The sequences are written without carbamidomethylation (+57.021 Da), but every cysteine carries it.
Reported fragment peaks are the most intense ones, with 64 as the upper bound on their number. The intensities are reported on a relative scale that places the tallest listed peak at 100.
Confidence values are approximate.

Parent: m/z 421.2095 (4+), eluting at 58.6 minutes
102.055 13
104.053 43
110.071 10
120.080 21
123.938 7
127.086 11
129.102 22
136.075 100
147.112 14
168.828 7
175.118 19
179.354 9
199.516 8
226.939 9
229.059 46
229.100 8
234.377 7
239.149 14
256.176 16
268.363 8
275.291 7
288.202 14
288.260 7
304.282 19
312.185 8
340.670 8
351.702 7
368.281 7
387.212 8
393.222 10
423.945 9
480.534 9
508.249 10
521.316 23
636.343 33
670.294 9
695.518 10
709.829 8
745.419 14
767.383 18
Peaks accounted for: {"y1": 147.11, "y4": 521.32, "y5": 636.34, "y6": 767.38, "b2": 256.18, "b3": 387.21, "y1-H2O": 129.10, "b2-NH3": 239.15, "b2-NH3 2+": 120.08, "b6-NH3": 670.29, "immonium E": 102.06, "immonium M": 104.05}
Candidate: VRMADNEVMDAFRK [0.90]
Intensity explained: 37%; Bonds covered: 6 of 13; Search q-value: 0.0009; Source protein: Transcriptional adapter 3 (TADA3, O75528); Precursor neutral mass: 1680.809 Da; Order not fixed by the main ion series: V1-R2, A4-V8, A11-R13

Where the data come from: Organism: Homo sapiens. Conditions of this sample: strain: HEK293T; material: cells, streptavidin pull-down of biotinylated proteins; treatment: biotin; dose: 500 µM biotin; time: 3 h biotin labelling; medium: DMEM with 10% fetal bovine serum. Protease: trypsin. Acquisition: HCD on LTQ Orbitrap Velos.